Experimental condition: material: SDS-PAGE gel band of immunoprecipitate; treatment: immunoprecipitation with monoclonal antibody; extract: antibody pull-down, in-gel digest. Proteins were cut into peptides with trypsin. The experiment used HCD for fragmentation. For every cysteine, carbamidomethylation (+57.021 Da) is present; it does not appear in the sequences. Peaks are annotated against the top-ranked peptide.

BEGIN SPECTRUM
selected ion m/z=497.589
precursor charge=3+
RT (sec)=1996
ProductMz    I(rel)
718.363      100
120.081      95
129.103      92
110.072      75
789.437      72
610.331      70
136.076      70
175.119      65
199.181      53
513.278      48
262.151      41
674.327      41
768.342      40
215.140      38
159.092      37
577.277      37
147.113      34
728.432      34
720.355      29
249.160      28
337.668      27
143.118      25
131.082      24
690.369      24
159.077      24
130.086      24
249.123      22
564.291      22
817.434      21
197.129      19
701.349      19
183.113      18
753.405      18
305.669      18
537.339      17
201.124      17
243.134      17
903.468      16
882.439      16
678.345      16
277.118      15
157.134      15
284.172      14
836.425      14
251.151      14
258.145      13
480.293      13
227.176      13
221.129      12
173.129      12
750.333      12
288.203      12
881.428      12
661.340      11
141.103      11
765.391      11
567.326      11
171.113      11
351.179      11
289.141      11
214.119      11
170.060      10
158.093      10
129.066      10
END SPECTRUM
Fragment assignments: 120.081 [Imm-F] | 158.093 [y1-NH3] | 175.119 [y1] | 214.119 [internal GGV] | 249.123 [b6-NH3++] | 289.141 [y5++] | 305.669 [y6-CH4SO++] | 337.668 [y6++] | 513.278 [y5-CH4SO] | 577.277 [y5] | 610.331 [y6-CH4SO] | 661.340 [b7] | 674.327 [y6] | 690.369 [a8] | 718.363 [b8] | 789.437 [a9] | 817.434 [b9]
Top hit: RGGVSGFGVPPASM(+15.99)R
Confidence: good, 90%
PTMs: oxidation on M14; Formula: C63H103N21O19S; Monoisotopic mass: 1489.7460 Da; Intensity explained: 38%; Cleavages seen: 5 of 14; Protein: Derlin-1 (DERL1, Q9BUN8); Location: 214-228; Species: Homo sapiens; Order taken from the database: R1-F7, P11-M14